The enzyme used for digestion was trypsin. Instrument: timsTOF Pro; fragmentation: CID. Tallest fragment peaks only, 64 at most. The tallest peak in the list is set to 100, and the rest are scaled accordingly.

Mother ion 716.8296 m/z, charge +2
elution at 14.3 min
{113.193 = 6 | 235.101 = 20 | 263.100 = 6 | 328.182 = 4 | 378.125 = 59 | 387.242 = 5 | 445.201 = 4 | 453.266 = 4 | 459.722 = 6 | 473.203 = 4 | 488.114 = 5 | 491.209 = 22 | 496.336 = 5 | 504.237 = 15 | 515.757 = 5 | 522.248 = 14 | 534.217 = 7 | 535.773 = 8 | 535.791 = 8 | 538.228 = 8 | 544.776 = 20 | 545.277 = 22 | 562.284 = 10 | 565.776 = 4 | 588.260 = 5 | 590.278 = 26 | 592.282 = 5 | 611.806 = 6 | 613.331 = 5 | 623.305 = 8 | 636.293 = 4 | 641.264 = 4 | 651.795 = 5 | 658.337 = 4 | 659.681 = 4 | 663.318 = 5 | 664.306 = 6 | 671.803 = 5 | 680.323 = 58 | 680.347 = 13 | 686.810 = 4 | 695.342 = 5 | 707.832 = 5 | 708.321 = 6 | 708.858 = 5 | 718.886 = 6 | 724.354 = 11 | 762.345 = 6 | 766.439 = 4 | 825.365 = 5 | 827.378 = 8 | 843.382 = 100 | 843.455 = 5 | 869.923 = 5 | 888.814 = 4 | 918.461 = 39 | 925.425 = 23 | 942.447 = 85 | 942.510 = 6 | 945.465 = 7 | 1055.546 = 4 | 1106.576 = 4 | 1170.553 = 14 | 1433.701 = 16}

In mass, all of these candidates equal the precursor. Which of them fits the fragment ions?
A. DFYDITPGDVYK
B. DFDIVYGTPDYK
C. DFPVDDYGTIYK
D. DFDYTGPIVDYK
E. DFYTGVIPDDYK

B fits best.

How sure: 99%
Peak assignments: y4 at 522.248, y5 at 623.305, y6 at 680.323, y7 at 843.382, y8 at 942.447, y9 at 1055.546, y10 at 1170.553, b2 at 263.100, b3 at 378.125, b4 at 491.209, b5 at 590.278, y4-18 at 504.237, y7-18 at 825.365, y8-17 at 925.425, b4-18 at 473.203, a2 at 235.101, a5 at 562.284, parent-18^2 at 707.832, parent-17^2 at 708.321, internal DIV at 328.182